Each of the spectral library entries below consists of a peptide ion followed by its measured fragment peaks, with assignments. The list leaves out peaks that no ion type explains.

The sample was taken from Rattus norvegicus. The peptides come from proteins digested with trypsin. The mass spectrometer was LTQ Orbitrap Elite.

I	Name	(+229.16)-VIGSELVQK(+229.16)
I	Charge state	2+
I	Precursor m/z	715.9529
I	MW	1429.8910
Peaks
230.170 (100) = tag ion
301.244 (30) = a1
329.239 (50) = b1
376.276 (27) = y1
387.188 (4) = int. IGSE
414.328 (5) = a2
442.323 (20) = b2
499.343 (7) = b3
504.335 (26) = y2
586.375 (6) = b4
603.403 (14) = y3
828.506 (18) = b6
927.574 (14) = b7
932.565 (4) = y6
989.584 (22) = y7
1055.631 (5) = b8
1102.667 (20) = y8
P(correct): 0.99

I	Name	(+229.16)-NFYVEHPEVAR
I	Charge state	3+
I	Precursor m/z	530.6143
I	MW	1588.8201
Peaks
102.055 (9) = immonium E
110.071 (100) = immonium H
120.081 (5) = immonium F
136.076 (27) = immonium Y
158.092 (4) = y1-17
175.119 (21) = y1
199.108 (5) = int. PE-28
227.103 (18) = int. PE
229.129 (6) = y2-17
230.170 (23) = tag ion
267.109 (5) = int. EH
286.164 (13) = y5^2
326.171 (10) = int. PEV
344.213 (16) = b1
345.225 (15) = y3
354.693 (5) = y6^2
397.208 (4) = int. PEVA
463.287 (10) = a2
474.267 (16) = y4
491.282 (41) = b2
554.293 (6) = y5-17
571.320 (93) = y5
626.350 (9) = a3
654.345 (49) = b3
708.379 (12) = y6
725.419 (5) = a4
753.414 (29) = b4
837.421 (8) = y7
854.462 (7) = a5
882.456 (33) = b5
P(correct): 0.99

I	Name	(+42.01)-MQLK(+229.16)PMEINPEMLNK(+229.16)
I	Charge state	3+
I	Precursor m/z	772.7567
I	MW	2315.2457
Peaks
101.071 (16) = immonium Q
104.053 (10) = immonium M
146.064 (15) = a1
174.059 (16) = b1
199.107 (21) = int. PE-28
201.106 (12) = int. PM-28
227.102 (39) = int. PE
229.101 (20) = int. PM
230.170 (100) = tag ion
302.116 (32) = b2
358.143 (64) = int. PME
376.276 (45) = y1
471.353 (13) = int. LK(+229.16)
490.318 (56) = y2
599.412 (9) = int. QLK(+229.16)
603.404 (43) = y3
734.442 (43) = y4
943.519 (10) = y6-17
960.540 (52) = y6
1129.601 (25) = b7
P(correct): 0.99